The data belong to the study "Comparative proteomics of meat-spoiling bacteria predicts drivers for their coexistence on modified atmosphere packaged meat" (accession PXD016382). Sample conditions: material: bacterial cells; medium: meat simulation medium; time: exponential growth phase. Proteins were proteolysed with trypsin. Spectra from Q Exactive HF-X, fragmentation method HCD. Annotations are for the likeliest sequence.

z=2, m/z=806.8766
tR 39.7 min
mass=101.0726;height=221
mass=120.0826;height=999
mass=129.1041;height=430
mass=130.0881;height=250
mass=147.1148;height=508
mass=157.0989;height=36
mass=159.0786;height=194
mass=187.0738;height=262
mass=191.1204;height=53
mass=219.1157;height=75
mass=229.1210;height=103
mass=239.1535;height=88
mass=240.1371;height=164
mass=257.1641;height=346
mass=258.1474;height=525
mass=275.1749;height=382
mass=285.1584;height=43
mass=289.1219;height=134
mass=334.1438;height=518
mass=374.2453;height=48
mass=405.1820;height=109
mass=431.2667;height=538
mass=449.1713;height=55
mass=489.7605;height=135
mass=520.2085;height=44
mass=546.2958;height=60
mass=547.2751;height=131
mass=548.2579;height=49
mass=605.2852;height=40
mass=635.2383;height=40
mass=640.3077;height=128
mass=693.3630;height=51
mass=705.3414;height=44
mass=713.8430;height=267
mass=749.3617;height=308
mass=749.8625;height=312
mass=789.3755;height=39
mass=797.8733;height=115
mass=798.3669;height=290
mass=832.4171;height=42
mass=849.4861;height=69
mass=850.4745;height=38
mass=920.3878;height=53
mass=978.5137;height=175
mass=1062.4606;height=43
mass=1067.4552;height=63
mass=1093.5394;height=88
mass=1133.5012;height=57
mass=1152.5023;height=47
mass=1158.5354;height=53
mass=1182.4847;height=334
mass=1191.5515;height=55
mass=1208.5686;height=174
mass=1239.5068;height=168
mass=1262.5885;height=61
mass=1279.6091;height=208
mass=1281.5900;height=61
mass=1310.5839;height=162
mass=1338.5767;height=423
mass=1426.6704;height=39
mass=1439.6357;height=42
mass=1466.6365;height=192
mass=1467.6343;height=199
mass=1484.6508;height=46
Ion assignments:
147.1148 y1 +K
275.1749 y2 +Q
374.2453 y3 +V
431.2667 y4 +G
546.2958 y5 +D
693.3630 y6 +F
978.5137 y8 +ER
489.7605 y8^2
1093.5394 y9 +D
547.2751 y9^2
1208.5686 y10 +D
1279.6091 y11 +A
640.3077 y11^2
1426.6704 y12 +F
713.8430 y12^2
749.3617 y13^2 +A
187.0738 b2 +DA
334.1438 b3 +F
405.1820 b4 +A
520.2085 b5 +D
635.2383 b6 +D
920.3878 b8 +ER
1067.4552 b9 +F
1182.4847 b10 +D
1239.5068 b11 +G
1338.5767 b12 +V
1466.6365 b13 +Q
129.1041 y1-H2O
130.0881 y1-NH3
257.1641 y2-H2O
258.1474 y2-NH3
1191.5515 y10-NH3
1262.5885 y11-NH3
159.0786 a2
1310.5839 a12
797.8733 precursor-H2O^2
798.3669 precursor-NH3^2
157.0989 int GV
191.1204 int AF-CO
219.1157 int AF
285.1584 int GVQ
449.1713 int FADD
101.0726 imm(Q)
120.0826 imm(F)
749.8625 y13^2 iso1
1467.6343 b13 iso1
ID: DAFADDERFDGVQK
Assignment confidence: secure, 99%
Other contenders: none in contention
Elemental formula: C69H101N19O26 | Calculated mass: 1611.7165 Da | Share of listed intensity explained: 89% | Bond coverage: 12 of 13 | Source protein: Cell division protein FtsZ (ftsZ, A0A9Q3XW30) | Location: 387-400